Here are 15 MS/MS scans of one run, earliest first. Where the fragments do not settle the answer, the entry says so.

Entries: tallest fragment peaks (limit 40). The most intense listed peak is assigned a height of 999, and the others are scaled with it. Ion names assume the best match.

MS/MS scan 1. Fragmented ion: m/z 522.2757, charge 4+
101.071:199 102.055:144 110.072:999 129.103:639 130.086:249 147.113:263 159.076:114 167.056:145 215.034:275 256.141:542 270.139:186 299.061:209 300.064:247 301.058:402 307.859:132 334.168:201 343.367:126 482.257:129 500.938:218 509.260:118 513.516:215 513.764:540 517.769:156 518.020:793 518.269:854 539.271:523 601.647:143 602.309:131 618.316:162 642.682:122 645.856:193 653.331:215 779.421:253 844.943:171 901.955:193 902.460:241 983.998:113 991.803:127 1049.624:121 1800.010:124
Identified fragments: 147.11 is y1, 645.86 is y10^2+, 159.08 is b2, 539.27 is b5, 270.14 is b5^2+, 334.17 is b6^2+, 482.26 is b12^3+, 779.42 is b13^2+, 844.94 is b14^2+, 901.96 is b15^2+, 601.65 is b15^3+, 129.10 is y1-H2O, 130.09 is y1-NH3, 517.77 is p-H2O^4+, 518.02 is p-NH3^4+, 509.26 is int. RSHQ, 101.07 is imm(Q), 102.06 is imm(E), 110.07 is imm(H), 518.27 is p-NH3^4+ M+1, 902.46 is b15^2+ M+1
Shortlist:
#1 ASRSHQELHRELLMNHK (99%)
Precursor mass error: +4.2 ppm; Residues whose order the peaks leave open: A1-S2, R3-H5, L8-L12

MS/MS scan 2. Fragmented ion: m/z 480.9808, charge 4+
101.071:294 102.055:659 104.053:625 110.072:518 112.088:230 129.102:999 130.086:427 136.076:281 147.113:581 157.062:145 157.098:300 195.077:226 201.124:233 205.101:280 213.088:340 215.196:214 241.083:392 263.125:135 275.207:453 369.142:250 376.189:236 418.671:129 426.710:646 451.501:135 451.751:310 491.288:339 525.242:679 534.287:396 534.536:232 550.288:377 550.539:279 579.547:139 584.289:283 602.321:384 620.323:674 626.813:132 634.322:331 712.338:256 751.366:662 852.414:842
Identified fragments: 147.11 is y1, 275.21 is y2, 491.29 is y4, 620.32 is y5, 751.37 is y6, 376.19 is y6^2+, 852.41 is y7, 426.71 is y7^2+, 129.10 is y1-H2O, 130.09 is y1-NH3, 602.32 is y5-H2O, 241.08 is b2-H2O, 369.14 is b3-H2O, 525.24 is b4-H2O, 263.13 is b4-H2O^2+, 102.06 is a1, 201.12 is int. VT, 101.07 is imm(Q), 104.05 is imm(M), 112.09 is imm(R-NH3)
Shortlist:
#1 EEQRPSNEVTMETDKK (90%)
Precursor mass error: +2.4 ppm; Residues whose order the peaks leave open: E1-V9, T13-D14

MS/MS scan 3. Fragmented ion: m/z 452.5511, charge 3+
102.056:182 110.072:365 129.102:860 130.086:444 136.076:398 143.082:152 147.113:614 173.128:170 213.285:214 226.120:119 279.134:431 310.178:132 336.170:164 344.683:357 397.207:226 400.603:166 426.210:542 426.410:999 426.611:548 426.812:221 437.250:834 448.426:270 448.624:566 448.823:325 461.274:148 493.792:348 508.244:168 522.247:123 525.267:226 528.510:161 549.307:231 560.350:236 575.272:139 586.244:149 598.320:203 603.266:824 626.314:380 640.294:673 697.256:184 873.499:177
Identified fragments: 147.11 is y1, 310.18 is y2, 397.21 is y3, 525.27 is y4, 640.29 is y5, 603.27 is b5, 129.10 is y1-H2O, 130.09 is y1-NH3, 508.24 is y4-NH3, 586.24 is b5-NH3, 575.27 is a5, 136.08 is imm(Y)
Shortlist:
#1 SMRNNIDQSYK (99%)
Precursor mass error: +1.1 ppm; Residues whose order the peaks leave open: S1-N5

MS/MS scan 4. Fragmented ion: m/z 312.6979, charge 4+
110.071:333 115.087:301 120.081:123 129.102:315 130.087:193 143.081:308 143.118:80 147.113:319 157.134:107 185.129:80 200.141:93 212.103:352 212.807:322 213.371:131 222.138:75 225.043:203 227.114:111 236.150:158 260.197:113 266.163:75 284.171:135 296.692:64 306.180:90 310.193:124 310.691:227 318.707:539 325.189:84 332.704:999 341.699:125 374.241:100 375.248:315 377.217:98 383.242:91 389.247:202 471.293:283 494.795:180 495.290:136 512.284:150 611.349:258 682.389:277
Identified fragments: 147.11 is y1, 260.20 is y2, 374.24 is y3, 471.29 is y4, 236.15 is y4^2+, 332.70 is b5^2+, 222.14 is b5^3+, 389.25 is b6^2+, 494.80 is b8^2+, 129.10 is y1-H2O, 130.09 is y1-NH3, 325.19 is int. LPN, 110.07 is imm(H)
Shortlist:
#1 RLRTHLPNIK (99%)
Precursor mass error: +0.2 ppm; Residues whose order the peaks leave open: R1-H5

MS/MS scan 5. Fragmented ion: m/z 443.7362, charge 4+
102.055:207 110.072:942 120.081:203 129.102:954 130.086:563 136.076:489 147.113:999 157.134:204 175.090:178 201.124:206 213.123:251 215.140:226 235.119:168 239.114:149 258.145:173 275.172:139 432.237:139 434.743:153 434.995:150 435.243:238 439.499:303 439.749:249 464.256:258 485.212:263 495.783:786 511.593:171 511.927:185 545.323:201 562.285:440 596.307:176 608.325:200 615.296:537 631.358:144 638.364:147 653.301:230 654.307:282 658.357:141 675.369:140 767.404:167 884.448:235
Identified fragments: 147.11 is y1, 464.26 is y4, 675.37 is y13^2+, 129.10 is y1-H2O, 130.09 is y1-NH3, 596.31 is b12-H2O^2+, 201.12 is a2, 258.15 is int. GTV, 102.06 is imm(E), 110.07 is imm(H)
Shortlist:
#1 VEHGALVHHAGTVTCLK (60%)
#2 other (40%)

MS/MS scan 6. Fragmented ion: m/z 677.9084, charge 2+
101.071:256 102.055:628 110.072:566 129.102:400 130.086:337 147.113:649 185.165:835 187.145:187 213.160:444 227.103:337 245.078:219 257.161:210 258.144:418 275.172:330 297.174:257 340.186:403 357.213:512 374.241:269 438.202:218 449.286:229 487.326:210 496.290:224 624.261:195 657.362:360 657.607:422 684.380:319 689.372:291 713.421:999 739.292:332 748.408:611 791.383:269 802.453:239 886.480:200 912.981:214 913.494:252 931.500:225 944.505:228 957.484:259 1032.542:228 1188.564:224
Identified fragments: 147.11 is y1, 129.10 is y1-H2O, 130.09 is y1-NH3, 187.15 is a2, 102.06 is imm(E)
Shortlist:
#1 TILEARSGLGPIK (60%)
#2 other (40%)
Apparently also in the isolation window: VLVHPPQDGEDEPELVQK/3 at m/z 677.01, with 213.16 is b2, 275.17 is y2, 374.24 is y3, 449.29 is b4, 487.33 is y4, 713.42 is y6, 886.48 is b8, 957.48 is y8

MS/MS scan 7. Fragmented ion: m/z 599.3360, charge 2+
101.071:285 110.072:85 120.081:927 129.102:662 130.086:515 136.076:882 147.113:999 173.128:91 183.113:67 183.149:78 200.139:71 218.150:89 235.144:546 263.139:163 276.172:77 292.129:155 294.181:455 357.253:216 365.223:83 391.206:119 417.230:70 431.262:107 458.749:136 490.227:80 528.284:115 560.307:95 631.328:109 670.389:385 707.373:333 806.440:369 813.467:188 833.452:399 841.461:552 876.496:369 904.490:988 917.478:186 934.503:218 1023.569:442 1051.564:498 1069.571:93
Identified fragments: 147.11 is y1, 294.18 is y2, 365.22 is y3, 528.28 is y4, 670.39 is b6, 833.45 is b7, 417.23 is b7^2+, 904.49 is b8, 1051.56 is b9, 129.10 is y1-H2O, 130.09 is y1-NH3, 276.17 is y2-H2O, 183.11 is b2-H2O, 173.13 is a2, 876.50 is a8, 1023.57 is a9, 120.08 is imm(F), 136.08 is imm(Y)
Shortlist:
#1 SLRIAEYAFK (99%)
Precursor mass error: +1.7 ppm; Residues whose order the peaks leave open: S1-E6
Apparently also in the isolation window: VYQVFENVAK/2 at m/z 598.82, with 218.15 is y2, 263.14 is b2, 431.26 is y4, 560.31 is y5, 707.37 is y6, 806.44 is y7, 934.50 is y8

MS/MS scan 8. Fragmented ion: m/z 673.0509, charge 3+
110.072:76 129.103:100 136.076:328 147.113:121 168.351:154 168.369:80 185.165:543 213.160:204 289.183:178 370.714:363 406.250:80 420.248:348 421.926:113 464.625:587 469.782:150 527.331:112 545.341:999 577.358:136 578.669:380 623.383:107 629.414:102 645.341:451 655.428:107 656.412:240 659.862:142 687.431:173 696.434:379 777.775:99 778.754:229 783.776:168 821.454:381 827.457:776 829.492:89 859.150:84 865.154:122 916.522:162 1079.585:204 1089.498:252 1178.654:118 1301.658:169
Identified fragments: 147.11 is y1, 829.49 is y7, 916.52 is y8, 1079.59 is y9, 1178.65 is y10, 577.36 is b5, 289.18 is b5^2+, 370.71 is b6^2+, 420.25 is b7^2+, 469.78 is b8^2+, 129.10 is y1-H2O, 110.07 is imm(H), 136.08 is imm(Y)
Shortlist:
#1 RLGLHYVVYSGLENIRK (90%)
Precursor mass error: +2.0 ppm; Residues whose order the peaks leave open: R1-H5, G11-R16

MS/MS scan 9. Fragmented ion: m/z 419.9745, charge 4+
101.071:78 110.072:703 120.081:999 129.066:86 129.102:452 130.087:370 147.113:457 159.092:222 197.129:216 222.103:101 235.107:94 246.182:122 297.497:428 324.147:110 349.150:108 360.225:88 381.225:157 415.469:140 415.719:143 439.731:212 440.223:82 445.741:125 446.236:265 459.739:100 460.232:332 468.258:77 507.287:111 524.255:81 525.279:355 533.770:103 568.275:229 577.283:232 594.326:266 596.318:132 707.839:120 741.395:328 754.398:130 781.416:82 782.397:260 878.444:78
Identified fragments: 147.11 is y1, 246.18 is y2, 360.23 is y3, 594.33 is y5, 741.40 is y6, 439.73 is y7^2+, 129.10 is y1-H2O, 130.09 is y1-NH3, 524.26 is y8-NH3^2+, 381.23 is b3-NH3, 468.26 is b4-NH3, 525.28 is b5-NH3, 596.32 is b6-NH3, 781.42 is b7-H2O, 782.40 is b7-NH3, 459.74 is b8-H2O^2+, 460.23 is b8-NH3^2+, 533.77 is b9-NH3^2+, 577.28 is b10-NH3^2+, 707.84 is b12-NH3^2+, 101.07 is a1, 415.47 is p-H2O^4+, 415.72 is p-NH3^4+, 129.07 is int. GA, 235.11 is int. FS, 324.15 is int. WH, 349.15 is int. SFN, 110.07 is imm(H), 120.08 is imm(F), 159.09 is imm(W)
Shortlist:
#1 QIRSGAWHFSFNVK (99%)
Precursor mass error: +6.3 ppm; Residues whose order the peaks leave open: Q1-W7, S10-F11

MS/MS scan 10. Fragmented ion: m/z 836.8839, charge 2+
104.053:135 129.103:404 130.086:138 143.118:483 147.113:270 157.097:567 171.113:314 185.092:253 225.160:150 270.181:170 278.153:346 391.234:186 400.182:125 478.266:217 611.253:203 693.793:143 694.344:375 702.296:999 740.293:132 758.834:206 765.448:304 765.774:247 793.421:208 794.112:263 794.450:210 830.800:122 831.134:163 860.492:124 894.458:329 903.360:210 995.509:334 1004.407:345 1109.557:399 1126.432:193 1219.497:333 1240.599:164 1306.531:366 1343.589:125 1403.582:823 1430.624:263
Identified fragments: 147.11 is y1, 278.15 is y2, 611.25 is y5, 740.29 is y6, 903.36 is y7, 1004.41 is y8, 1219.50 is y10, 1306.53 is y11, 1403.58 is y12, 702.30 is y12^2+, 758.83 is y13^2+, 157.10 is b2, 270.18 is b3, 130.09 is y1-NH3, 129.10 is a2, 185.09 is int. PS, 400.18 is int. PSSQ, 104.05 is imm(M)
Shortlist:
#1 GVLPSSQTYESMDMK (99%)
Precursor mass error: +2.9 ppm; Residues whose order the peaks leave open: G1-V2, S6-Q7, S11-D13

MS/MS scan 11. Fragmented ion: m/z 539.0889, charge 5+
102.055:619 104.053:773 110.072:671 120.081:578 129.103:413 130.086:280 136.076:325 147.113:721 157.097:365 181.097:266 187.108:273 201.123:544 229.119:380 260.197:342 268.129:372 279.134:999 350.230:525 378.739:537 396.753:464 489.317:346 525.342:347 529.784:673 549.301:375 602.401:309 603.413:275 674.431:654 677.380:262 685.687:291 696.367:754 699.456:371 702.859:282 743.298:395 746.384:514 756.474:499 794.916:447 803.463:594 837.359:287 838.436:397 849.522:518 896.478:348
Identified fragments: 147.11 is y1, 489.32 is y4, 602.40 is y5, 699.46 is y6, 350.23 is y6^2+, 756.47 is y7, 378.74 is y7^2+, 702.86 is b13^2+, 746.38 is b14^2+, 838.44 is b16^2+, 129.10 is y1-H2O, 130.09 is y1-NH3, 157.10 is a2, 102.06 is imm(E), 104.05 is imm(M), 110.07 is imm(H)
Shortlist:
#1 SPVLARCTLHPNDSLAMEGPLSRVK (90%)
Precursor mass error: +3.2 ppm; Residues whose order the peaks leave open: S1-D13, L15-A16, M17-E18, S22-V24

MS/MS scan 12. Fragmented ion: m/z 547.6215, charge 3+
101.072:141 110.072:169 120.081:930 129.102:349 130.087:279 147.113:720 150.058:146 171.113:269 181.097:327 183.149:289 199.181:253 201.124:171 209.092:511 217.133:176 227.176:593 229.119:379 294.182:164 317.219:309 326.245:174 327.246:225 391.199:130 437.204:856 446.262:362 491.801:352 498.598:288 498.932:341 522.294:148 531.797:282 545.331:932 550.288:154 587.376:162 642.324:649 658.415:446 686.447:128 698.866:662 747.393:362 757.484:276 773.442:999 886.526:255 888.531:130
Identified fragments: 147.11 is y1, 642.32 is y11^2+, 698.87 is y12^2+, 747.39 is y13^2+, 498.60 is y13^3+, 129.10 is y1-H2O, 130.09 is y1-NH3, 217.13 is a2, 101.07 is imm(Q), 120.08 is imm(F), 498.93 is y13^3+ M+1
Shortlist:
#1 FPLTSFRGSPFQEK (90%)
Precursor mass error: +4.2 ppm; Residues whose order the peaks leave open: T4-E13

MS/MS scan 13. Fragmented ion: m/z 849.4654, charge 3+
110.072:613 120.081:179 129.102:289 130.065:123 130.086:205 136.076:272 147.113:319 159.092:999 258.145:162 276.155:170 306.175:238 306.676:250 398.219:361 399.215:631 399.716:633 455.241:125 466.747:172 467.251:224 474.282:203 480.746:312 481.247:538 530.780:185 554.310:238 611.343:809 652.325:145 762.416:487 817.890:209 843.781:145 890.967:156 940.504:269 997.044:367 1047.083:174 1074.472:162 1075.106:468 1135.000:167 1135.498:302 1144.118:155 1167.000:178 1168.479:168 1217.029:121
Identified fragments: 147.11 is y1, 762.42 is y15^2+, 890.97 is y18^2+, 940.50 is y19^2+, 997.04 is y20^2+, 1075.11 is y22^2+, 398.22 is b3, 455.24 is b4, 554.31 is b5, 129.10 is y1-H2O, 130.09 is y1-NH3, 843.78 is p-NH3^3+, 110.07 is imm(H), 120.08 is imm(F), 136.08 is imm(Y)
Shortlist:
#1 FLHGVIVAADSRATAGAYIASQTVK (90%)
Precursor mass error: +3.6 ppm; Residues whose order the peaks leave open: F1-H3, A8-D10, S11-V24

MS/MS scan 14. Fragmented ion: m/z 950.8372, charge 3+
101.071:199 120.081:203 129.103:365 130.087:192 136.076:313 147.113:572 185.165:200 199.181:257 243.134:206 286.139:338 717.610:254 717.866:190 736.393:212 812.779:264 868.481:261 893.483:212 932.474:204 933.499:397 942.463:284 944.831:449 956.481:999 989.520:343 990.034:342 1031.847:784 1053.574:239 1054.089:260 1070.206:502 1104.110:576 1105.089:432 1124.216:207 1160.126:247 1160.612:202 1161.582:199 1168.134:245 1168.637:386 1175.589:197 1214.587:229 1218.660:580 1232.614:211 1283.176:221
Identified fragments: 147.11 is y1, 868.48 is y15^2+, 1053.57 is y18^2+, 1104.11 is y19^2+, 1168.13 is y20^2+, 1218.66 is y21^2+, 1283.18 is y22^2+, 893.48 is y23^3+, 286.14 is b3, 129.10 is y1-H2O, 130.09 is y1-NH3, 944.83 is p-H2O^3+, 101.07 is imm(Q), 1168.64 is y20^2+ M+1
Shortlist:
#1 GDLETQTQLEHARIGELEQSLLLEK (90%)
Precursor mass error: +4.5 ppm; Residues whose order the peaks leave open: G1-D2, Q8-E10, H11-E24

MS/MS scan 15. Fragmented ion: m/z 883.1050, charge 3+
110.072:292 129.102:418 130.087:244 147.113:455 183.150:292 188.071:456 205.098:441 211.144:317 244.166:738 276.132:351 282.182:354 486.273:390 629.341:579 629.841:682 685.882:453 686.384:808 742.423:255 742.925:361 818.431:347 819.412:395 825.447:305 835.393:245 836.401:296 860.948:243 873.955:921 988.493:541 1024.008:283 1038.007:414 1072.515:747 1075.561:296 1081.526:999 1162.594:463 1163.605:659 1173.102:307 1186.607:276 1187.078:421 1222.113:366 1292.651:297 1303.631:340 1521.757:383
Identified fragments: 205.10 is y1, 276.13 is y2, 486.27 is y4, 1072.52 is y21^2+, 819.41 is b7, 1303.63 is b12, 1038.01 is b20^2+, 1081.53 is b21^2+, 1186.61 is b23^2+, 1222.11 is b24^2+, 282.18 is int. PLA
Shortlist:
#1 FERALSDLQAGDGPRSSGMVSPLAW (90%)
Precursor mass error: +2.7 ppm; Residues whose order the peaks leave open: F1-A4, L5-D7, L8-D12, G13-V20, P22-L23

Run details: The specimen is from Mus musculus. Experimental condition: strain: C57BL/10J; extract: SDS lysate, MED FASP LysC and trypsin digest. Digested with trypsin. Acquisition: HCD on Q Exactive HF.